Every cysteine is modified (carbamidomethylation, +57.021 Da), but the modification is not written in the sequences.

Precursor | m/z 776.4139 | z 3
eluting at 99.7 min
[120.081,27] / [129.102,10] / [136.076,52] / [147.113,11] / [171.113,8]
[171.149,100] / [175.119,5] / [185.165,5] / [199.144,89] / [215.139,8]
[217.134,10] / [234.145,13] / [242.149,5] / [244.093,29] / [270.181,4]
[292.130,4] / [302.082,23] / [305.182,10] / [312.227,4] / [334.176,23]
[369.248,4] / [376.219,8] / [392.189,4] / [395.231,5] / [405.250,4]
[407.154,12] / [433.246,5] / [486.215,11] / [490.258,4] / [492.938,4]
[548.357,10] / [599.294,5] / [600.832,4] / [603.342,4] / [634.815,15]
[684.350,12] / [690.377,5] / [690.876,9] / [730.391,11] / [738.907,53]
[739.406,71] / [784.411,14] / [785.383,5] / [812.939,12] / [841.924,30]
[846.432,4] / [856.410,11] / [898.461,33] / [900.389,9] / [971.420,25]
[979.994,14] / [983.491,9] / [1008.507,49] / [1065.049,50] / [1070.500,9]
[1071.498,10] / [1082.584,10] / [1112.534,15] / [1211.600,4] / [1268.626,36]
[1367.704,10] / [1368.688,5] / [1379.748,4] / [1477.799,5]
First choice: VVLGYLN(+0.98)SLVGVEHDQLNAASK
Confidence: high, 99%
Precursor mass error: +1.3 ppm | Backbone bonds with an ion: 18 of 21 | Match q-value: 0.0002 | Measured neutral mass: 2326.220 Da | Order not fixed by the main ion series: S8-L9, D15-Q16
Peak assignments: [(147.113, "y1"), (234.145, "y2"), (305.182, "y3"), (376.219, "y4"), (490.258, "y5"), (603.342, "y6"), (846.432, "y8"), (983.491, "y9"), (1112.534, "y10"), (1211.600, "y11"), (1268.626, "y12"), (634.815, "y12 2+"), (1367.704, "y13"), (684.350, "y13 2+"), (784.411, "y15 2+"), (841.924, "y16 2+"), (898.461, "y17 2+"), (979.994, "y18 2+"), (1008.507, "y19 2+"), (1065.049, "y20 2+"), (199.144, "b2"), (312.227, "b3"), (369.248, "b4"), (129.102, "y1-H2O"), (171.149, "a2"), (171.113, "internal-LG"), (242.149, "internal-QL"), (244.093, "internal-DQ"), (270.181, "internal-VLG"), (334.176, "internal-LGY"), (433.246, "internal-VLGY"), (136.076, "immonium Y")]

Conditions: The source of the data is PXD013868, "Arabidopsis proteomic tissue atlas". The sample analysed here came from Arabidopsis thaliana. The sample: strain: Columbia-0; genotype: wild type. Digestion protease: trypsin. Instrument: Q Exactive HF (fragmentation by HCD).